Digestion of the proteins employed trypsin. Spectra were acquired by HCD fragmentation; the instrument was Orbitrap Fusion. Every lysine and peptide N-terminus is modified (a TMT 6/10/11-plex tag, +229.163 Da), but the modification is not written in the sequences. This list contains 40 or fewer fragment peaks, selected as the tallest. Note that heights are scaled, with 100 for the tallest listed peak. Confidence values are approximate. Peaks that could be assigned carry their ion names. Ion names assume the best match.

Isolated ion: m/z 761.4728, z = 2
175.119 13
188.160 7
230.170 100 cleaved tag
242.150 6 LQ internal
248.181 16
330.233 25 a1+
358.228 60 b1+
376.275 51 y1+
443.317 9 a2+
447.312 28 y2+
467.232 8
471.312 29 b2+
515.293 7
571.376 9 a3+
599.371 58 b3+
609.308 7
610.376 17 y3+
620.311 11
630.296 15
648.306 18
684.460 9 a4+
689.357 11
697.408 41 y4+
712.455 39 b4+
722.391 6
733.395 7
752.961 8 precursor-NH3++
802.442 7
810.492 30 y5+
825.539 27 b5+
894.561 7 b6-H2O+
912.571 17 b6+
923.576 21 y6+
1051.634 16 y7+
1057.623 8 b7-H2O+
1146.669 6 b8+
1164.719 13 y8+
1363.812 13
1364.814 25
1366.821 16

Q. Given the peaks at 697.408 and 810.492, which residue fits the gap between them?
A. The match is leucine or isoleucine (L/I): gap 113.084, residue mass 113.084.

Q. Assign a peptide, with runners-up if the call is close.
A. QLQLLSYAK
Probability: 99%

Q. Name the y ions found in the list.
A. y1, y2, y3, y4, y5, y6, y7 and y8.

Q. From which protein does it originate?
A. AT14664p (Dh44, Q8MZC1), residues 231 to 239.

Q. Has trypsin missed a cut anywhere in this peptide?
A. No, none.

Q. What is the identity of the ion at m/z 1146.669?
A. m/z 1146.669 is identified as b8+, representing the first 8 residues (QLQLLSYA), charge 1+.